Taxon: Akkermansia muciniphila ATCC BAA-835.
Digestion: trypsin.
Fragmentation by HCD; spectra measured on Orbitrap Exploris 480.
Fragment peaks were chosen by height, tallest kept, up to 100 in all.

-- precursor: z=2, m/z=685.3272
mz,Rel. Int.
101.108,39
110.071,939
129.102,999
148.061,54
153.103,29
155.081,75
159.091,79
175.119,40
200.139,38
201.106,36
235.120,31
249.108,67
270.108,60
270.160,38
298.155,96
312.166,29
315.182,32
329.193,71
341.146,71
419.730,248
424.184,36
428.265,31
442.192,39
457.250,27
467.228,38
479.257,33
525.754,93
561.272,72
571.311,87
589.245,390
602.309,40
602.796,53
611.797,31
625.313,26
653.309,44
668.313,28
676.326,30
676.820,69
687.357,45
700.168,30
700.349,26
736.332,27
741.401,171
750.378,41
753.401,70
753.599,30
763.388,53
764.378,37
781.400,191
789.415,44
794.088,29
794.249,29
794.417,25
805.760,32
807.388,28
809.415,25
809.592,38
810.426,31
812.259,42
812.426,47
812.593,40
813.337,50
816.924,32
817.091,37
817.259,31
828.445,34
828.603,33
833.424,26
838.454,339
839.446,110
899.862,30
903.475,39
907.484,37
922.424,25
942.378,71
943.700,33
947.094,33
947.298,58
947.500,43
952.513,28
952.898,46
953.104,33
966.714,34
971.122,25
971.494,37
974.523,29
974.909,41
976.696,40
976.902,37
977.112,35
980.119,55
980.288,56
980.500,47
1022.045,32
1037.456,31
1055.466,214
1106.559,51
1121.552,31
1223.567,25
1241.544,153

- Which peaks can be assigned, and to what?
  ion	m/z
y(1)	148.061
y(2)	249.108
y(6)	589.245
y(8)	813.337
y(9)	942.378
y(10)	1055.466
y(11)	1241.544
b(2)	315.182
b(3)	428.265
b(6)	781.400
b(9)^2	525.754
b(10)^2	561.272
b(11)^2	611.797
y(10)-H2O	1037.456
b(2)-NH3	298.155
b(6)-H2O	763.388
b(6)-NH3	764.378
b(11)-H2O^2	602.796
a(1)	101.108
a(6)	753.401
PGD internal	270.108
PGDA internal	341.146
PGDAT internal	442.192
LESH internal	467.228
immonium H	110.071
immonium W	159.091

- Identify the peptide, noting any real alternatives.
    KWLESHPGDATE (prob. 99%)